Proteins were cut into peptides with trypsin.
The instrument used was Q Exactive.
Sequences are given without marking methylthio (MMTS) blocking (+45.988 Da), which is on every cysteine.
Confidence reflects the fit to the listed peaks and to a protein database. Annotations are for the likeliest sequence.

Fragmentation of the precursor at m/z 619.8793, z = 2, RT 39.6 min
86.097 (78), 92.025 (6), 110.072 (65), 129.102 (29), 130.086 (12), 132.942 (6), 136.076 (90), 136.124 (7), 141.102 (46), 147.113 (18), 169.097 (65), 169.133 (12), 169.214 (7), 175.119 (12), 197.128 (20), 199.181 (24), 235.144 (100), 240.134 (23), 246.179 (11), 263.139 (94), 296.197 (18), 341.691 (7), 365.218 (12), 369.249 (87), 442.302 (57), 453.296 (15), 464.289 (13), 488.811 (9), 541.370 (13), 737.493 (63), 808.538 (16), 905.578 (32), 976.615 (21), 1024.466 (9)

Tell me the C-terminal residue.
That is lysine (K).

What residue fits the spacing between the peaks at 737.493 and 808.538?
The match is alanine (A): gap 71.045, residue mass 71.037.

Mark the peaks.
a2 235.144, b2 263.139, imm Y 136.076, y7^2 369.249, int AP 169.097, y7 737.493, y4 442.302, int AP-CO 141.102, y9 905.578, y1-H2O 129.102, int APA 240.134, y10 976.615, int PV 197.128, y1 147.113, int PVV 296.197, y8 808.538, y9^2 453.296, y5 541.370, int PAPVV 464.289, y1-NH3 130.086, int PAPV 365.218, int PV-CO 169.133, y2 246.179, y10^2 488.811

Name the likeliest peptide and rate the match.
YVAPAPVVPVVK [almost certain]

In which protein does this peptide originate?
Extensin-1-like (LOC103511705, A0A1S3D574), residues 70 to 81.

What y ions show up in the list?
y1, y2, y4, y5, y7, y8, y9 and y10.

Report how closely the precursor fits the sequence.
The mass error is +0.5 ppm, as the calculated m/z is 619.8790.